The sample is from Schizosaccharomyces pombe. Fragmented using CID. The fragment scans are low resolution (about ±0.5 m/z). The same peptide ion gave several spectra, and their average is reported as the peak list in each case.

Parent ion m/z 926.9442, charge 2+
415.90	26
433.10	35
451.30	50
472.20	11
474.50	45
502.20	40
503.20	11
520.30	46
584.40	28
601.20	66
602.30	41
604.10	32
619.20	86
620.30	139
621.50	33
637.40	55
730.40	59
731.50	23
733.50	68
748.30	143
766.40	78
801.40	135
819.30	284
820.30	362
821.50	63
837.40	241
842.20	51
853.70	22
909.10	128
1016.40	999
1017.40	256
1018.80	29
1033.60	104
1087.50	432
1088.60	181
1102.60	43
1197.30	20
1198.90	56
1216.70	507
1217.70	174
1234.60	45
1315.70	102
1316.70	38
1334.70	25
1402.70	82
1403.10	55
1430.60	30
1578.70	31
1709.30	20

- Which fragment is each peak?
  * 620.30 = y5
* 733.50 = y6
* 820.30 = y7
* 1016.40 = y9
* 1087.50 = y10
* 1216.70 = y11
* 1315.70 = y12
* 1402.70 = y13
* 451.30 = b4
* 637.40 = b6
* 766.40 = b7
* 837.40 = b8
* 1033.60 = b10
* 1334.70 = b13
* 502.20 = y4-NH3
* 433.10 = b4-H2O
* 520.30 = b5-H2O
* 619.20 = b6-H2O
* 748.30 = b7-H2O
* 819.30 = b8-H2O
* 1102.60 = b11-H2O
* 1430.60 = b14-H2O
* 503.20 = y4-NH3 M+1
* 1017.40 = y9 M+1
* 1088.60 = y10 M+1
* 1217.70 = y11 M+1

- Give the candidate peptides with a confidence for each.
    SFDTSVEAPVSLTNEEK (very strong, 99%)

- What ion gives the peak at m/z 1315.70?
  The ion observed at m/z 1315.70 is y12. It represents the last 12 residues (VEAPVSLTNEEK), charge 1+.